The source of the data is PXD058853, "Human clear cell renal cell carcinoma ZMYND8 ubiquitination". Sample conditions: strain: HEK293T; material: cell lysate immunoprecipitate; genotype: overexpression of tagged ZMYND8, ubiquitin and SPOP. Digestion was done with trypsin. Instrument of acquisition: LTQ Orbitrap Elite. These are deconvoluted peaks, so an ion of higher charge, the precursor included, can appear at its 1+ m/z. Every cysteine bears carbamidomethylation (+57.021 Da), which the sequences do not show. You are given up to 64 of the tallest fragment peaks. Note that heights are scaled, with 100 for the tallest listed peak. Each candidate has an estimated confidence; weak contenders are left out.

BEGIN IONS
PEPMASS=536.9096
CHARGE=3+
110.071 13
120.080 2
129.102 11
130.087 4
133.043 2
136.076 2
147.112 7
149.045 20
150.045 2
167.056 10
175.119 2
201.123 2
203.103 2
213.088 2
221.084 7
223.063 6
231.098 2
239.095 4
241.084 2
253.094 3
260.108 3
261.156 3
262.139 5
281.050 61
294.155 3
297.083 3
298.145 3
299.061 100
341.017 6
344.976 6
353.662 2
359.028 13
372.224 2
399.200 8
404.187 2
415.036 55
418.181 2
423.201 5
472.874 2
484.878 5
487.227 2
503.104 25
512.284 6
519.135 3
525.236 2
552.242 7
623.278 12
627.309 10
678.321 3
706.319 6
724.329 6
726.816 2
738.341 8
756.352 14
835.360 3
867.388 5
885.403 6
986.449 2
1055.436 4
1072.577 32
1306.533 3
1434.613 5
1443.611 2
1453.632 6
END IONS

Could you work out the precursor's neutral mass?
1607.707 Da, where the mass equals 3 times (m/z − 1.00728).

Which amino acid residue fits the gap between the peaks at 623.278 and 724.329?
The step is 101.051; threonine (T) has residue mass 101.048 and matches it.

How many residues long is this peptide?
A total of 14 residues.

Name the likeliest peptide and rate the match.
GVHEEATEEDIHDK, probability 0.99

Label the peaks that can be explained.
imm H (110.071) | a2+ (129.102) | y1-NH3+ (130.087) | y1+ (147.112) | y2+ (262.139) | b3+ (294.155) | b7-H2O++ (353.662) | y3+ (399.200) | b8-H2O++ (418.181) | b4+ (423.201) | y12+++ (484.878) | y4+ (512.284) | b5+ (552.242) | b6+ (623.278) | y5+ (627.309) | b7-H2O+ (706.319) | b7+ (724.329) | y12++ (726.816) | y6-H2O+ (738.341) | y6+ (756.352) | b8-H2O+ (835.360) | y7-H2O+ (867.388) | y7+ (885.403) | y8+ (986.449) | y12-H2O+ (1434.613)